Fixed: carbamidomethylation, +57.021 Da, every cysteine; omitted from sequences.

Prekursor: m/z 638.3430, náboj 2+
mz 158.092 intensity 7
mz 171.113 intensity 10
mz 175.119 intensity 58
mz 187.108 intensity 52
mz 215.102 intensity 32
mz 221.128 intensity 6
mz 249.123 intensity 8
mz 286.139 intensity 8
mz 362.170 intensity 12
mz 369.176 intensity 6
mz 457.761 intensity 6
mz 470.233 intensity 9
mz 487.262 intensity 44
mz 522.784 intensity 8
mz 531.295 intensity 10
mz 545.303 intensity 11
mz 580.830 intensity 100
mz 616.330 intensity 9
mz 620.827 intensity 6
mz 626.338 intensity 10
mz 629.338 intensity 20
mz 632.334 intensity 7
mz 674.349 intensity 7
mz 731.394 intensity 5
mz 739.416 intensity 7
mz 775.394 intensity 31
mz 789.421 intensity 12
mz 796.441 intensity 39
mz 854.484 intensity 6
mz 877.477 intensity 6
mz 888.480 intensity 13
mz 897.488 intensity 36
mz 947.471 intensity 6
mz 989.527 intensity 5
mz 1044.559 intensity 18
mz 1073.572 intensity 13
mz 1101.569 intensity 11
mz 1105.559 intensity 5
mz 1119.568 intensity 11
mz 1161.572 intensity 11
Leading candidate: DVFTGLRPGSAR (confidence 90%)
Mods: none
Molecular formula: C55H90N18O17
Intensity explained: 76%
Bond coverage: 5 of 11
Protein match: PAN domain protein (SPO0133, Q5LWT4)
Residues: 1330-1341
Organism: Ruegeria pomeroyi
Precursor neutral mass: 1274.671 Da
Residues whose order the peaks leave open: T4-R7, P8-A11
Matched peaks: y1-NH3 158.092; y1 175.119; a2 187.108; b2 215.102; int FT-CO 221.128; int FT 249.123; b3 362.170; y9++ 457.761; y5-NH3 470.233; y5 487.262; y10-NH3++ 522.784; y10++ 531.295; y11++ 580.830; y6-NH3 626.338; precursor-H2O++ 629.338; y7-NH3 739.416; b7 789.421; y8-NH3 796.441; y9-NH3 897.488; y10-NH3 1044.559; a11 1073.572; b11 1101.569
Probably mixed in: IGDTLTEGEALR/2 at m/z 637.83, with b2 171.113; b3 286.139; y5 545.303; y6 674.349; y7 775.394; y8 888.480; y9 989.527; y11 1161.572

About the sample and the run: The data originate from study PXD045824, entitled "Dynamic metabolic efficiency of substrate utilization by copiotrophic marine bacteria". The study covers Alteromonas macleodii and Ruegeria pomeroyi DSS-3. Recorded for this sample: strain: DSS-3; material: cells; medium: acetate. The proteins underwent trypsin digestion. MS used: Orbitrap Fusion.